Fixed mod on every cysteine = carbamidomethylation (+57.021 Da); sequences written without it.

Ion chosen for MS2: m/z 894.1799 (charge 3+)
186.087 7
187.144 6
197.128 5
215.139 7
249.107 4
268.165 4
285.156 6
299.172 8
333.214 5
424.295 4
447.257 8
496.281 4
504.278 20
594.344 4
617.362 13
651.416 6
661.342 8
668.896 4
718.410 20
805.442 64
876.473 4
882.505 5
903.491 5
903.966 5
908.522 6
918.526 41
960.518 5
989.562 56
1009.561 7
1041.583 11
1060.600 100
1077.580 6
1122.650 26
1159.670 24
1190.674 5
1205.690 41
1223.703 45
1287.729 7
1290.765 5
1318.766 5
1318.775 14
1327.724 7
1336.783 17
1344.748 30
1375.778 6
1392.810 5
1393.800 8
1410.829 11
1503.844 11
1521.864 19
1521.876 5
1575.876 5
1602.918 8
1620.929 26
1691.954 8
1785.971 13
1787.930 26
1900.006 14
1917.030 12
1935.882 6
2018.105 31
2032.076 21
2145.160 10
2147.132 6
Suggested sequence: KPVVNLGGE(me)TLTIGQVAAISTIGNSVK
Chance of being right: 85%
Next best: other 15%
Mods: methylation on E9; Chemical formula: C118H206N32O38; Calculated mass: 2679.5171 Da; Precursor error: +0.3 ppm; Explained intensity: 73%; Bonds covered: 18 of 26; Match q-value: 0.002; Precursor neutral mass: 2679.518 Da; Residues the ladder does not order: K1-V4, N5-L6, G7-E9, S25-K27
Annotated peaks:
- 1060.600: y11
- 805.442: y8
- 989.562: y10
- 1223.703: b12
- 918.526: y9
- 1205.690: b12-H2O
- 1344.748: y14
- 1620.929: b16
- 1122.650: b11
- 1159.670: y12
- 504.278: y5
- 718.410: y7
- 1521.864: b15
- 1336.783: b13
- 1318.775: b13-H2O
- 617.362: y6
- 1503.844: b15-H2O
- 1393.800: b14
- 1602.918: b16-H2O
- 299.172: int IGQ
- 447.257: y4
- 1327.724: y14-NH3
- 215.139: int TL
- 1287.729: y13
- 1009.561: b10
- 186.087: int GQ
- 908.522: b9
- 285.156: int NLG
- 187.144: int TL-CO
- 651.416: b6
- 197.128: int PV
- 333.214: y3
- 668.896: b13++
- 496.281: b10-H2O++
- 424.295: b4

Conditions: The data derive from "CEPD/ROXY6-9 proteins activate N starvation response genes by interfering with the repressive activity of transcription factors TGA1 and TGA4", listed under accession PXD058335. Organism(s): Arabidopsis thaliana. Sample details: strain: Col-0; material: root; treatment: biotin 150 µM, 1 h; extract: streptavidin pull-down of biotinylated proteins. Digestion enzyme: trypsin. Recorded on Q Exactive HF. Note that fragments of known charge are reported as if singly charged.